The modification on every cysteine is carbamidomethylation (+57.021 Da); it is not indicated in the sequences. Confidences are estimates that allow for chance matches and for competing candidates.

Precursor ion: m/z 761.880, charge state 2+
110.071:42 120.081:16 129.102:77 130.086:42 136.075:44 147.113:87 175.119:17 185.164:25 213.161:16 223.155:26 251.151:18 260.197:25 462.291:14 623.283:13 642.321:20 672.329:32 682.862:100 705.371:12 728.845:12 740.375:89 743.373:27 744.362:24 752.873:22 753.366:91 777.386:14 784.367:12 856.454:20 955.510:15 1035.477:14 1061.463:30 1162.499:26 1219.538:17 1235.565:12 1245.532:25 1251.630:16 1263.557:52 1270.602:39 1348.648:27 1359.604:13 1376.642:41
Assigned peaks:
147.113 → y1 +K
260.197 → y2 +L
462.291 → y4 +TT
705.371 → y7 +GGE
1251.630 → y11
682.862 → y12^2 +L
1061.463 → b9
1263.557 → b11 +TT
1376.642 → b12 +L
129.102 → y1-H2O
130.086 → y1-NH3
623.283 → b11-H2O^2
1359.604 → b12-NH3
1235.565 → a11
1348.648 → a12
752.873 → precursor-H2O^2
753.366 → precursor-NH3^2
120.081 → Imm-F
Candidate: (carb)-DLNFERGGETTLK [0.85]; else none of these [0.15]
Formula: C64H103N19O24 | Monoisotopic mass: 1521.7423 Da | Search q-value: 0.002 | Source protein: Protein NDRG2 (Ndrg2, Q9QYG0) | Species: Mus musculus | Measured neutral mass: 1521.745 Da

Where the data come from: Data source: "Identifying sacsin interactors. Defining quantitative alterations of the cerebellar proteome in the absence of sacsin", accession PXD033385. The study covers Homo sapiens and Mus musculus. Sample conditions: strain: C57BL/6; material: cerebellum; genotype: Sacs knockout; extract: whole tissue lysate (8 M urea); method: Orbitrap Exploris 480. The digesting enzyme was trypsin. Fragmentation: HCD.